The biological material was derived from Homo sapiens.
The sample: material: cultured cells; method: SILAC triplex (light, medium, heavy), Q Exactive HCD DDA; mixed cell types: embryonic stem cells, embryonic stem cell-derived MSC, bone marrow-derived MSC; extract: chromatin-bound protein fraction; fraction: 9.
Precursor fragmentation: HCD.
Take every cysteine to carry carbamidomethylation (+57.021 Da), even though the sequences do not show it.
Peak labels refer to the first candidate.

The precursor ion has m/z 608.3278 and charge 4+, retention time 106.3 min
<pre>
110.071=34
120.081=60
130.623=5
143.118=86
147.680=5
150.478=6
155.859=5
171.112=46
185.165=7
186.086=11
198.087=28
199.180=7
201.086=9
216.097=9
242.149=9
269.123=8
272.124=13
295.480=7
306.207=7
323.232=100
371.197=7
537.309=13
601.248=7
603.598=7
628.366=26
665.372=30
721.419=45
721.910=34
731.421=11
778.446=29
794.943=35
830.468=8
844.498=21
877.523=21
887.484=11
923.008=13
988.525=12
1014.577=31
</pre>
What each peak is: immonium H = 110.07 | immonium F = 120.08 | a2+ = 143.12 | b2+ = 171.11 | int(AN) = 186.09 | int(AGS-H2O) = 198.09 | int(AE) = 201.09 | int(AGS) = 216.10 | b3+ = 242.15 | int(AEA) = 272.12 | y5+ = 537.31 | y12++ = 628.37 | y7+ = 665.37 | y14++ = 721.42 | y15++ = 794.94 | y16++ = 830.47 | y9+ = 877.52 | y17++ = 887.48 | y18++ = 923.01 | y10+ = 1014.58
Putative peptide: AVAGSAEANAFSVLQHVLGAGPHVK
Probability correct: 0.99
Other possibilities: none close
Modifications: none
Molecular formula: C108H172N32O32
Matched intensity: 65%
Backbone bonds with an ion: 12 of 24
Neutral mass: 2429.282 Da